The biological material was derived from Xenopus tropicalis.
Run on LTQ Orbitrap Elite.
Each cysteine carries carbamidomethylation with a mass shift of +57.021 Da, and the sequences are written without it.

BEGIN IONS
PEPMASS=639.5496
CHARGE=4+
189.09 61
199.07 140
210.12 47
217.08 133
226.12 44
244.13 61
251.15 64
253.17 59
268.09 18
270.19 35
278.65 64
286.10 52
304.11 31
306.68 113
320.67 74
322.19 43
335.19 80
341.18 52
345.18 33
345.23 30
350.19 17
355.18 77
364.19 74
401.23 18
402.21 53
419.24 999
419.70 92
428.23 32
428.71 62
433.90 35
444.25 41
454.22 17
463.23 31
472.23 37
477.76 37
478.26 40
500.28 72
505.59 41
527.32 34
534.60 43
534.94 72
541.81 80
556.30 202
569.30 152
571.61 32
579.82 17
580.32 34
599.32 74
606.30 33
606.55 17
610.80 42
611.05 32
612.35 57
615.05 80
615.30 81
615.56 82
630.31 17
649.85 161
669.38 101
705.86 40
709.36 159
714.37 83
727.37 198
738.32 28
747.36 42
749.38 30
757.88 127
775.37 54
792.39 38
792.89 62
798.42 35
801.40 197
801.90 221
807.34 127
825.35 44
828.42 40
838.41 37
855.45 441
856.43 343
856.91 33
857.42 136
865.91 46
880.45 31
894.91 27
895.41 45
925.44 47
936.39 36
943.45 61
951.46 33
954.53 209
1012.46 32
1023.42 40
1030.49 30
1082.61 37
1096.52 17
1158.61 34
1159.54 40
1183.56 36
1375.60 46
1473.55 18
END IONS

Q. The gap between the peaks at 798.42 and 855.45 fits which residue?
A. Subtraction gives 57.03, which matches the residue mass of glycine (G) (57.02).

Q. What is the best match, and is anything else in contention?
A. LRTES[Phospho]ASESSETDKVGELHPFR
Confidence: probable

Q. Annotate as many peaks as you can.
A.
m/z 419.24: y3
m/z 855.45: y7
m/z 801.90: y14++ M+1
m/z 556.30: y4
m/z 727.37: b7-H3PO4
m/z 801.40: y14++
m/z 649.85: y11++
m/z 569.30: b5-H3PO4
m/z 199.07: int SE-H2O
m/z 217.08: int SE
m/z 807.34: b7-H2O
m/z 757.88: y13++
m/z 669.38: y5
m/z 714.37: y12++
m/z 615.56: parent-H3PO4++++ M+2
m/z 615.30: parent-H3PO4++++ M+1
m/z 335.19: y5++
m/z 541.81: y9++
m/z 615.05: parent-H3PO4++++
m/z 320.67: b6-H3PO4++
m/z 599.32: y10++
m/z 364.19: b7-H3PO4++
m/z 534.94: y14+++ M+1
m/z 500.28: b4
m/z 251.15: int LH
m/z 278.65: y4++
m/z 428.71: b8-H3PO4++
m/z 792.89: y14-NH3++
m/z 943.45: b9-H3PO4
m/z 189.09: int SE-CO
m/z 244.13: int DK
m/z 253.17: b2-NH3
m/z 402.21: y3-NH3
m/z 286.10: int SES-H2O
m/z 210.12: y3++
m/z 865.91: y15++
m/z 1375.60: b13-H3PO4
m/z 895.41: b17-H3PO4++ M+1
m/z 825.35: b7
m/z 322.19: y2
m/z 534.60: y14+++
m/z 444.25: int TDKV
m/z 505.59: y13+++
m/z 478.26: y8++ M+1
m/z 1023.42: b9-H2O
m/z 792.39: y14-H2O++
m/z 477.76: y8++
m/z 472.23: b9-H3PO4++
m/z 1082.61: y9
m/z 936.39: b8-H2O
m/z 798.42: y6
m/z 270.19: b2
m/z 951.46: b18-H3PO4++
m/z 345.18: int TDK
m/z 856.91: y15-H2O++
m/z 428.23: y7++
m/z 304.11: int SES
m/z 749.38: y13-NH3++
m/z 1030.49: b10-H3PO4
m/z 738.32: b6
m/z 894.91: b17-H3PO4++
m/z 401.23: y3-H2O
m/z 630.31: y17+++

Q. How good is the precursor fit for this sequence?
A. Computed m/z 639.5498, giving -0.3 ppm error.

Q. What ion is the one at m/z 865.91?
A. For m/z 865.91, the assignment is y15++: the last 15 residues (ESSETDKVGELHPFR), charge 2+.

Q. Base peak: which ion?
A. m/z: 419.24 | Ion: y3 | Description: the last 3 residues (PFR), charge 1+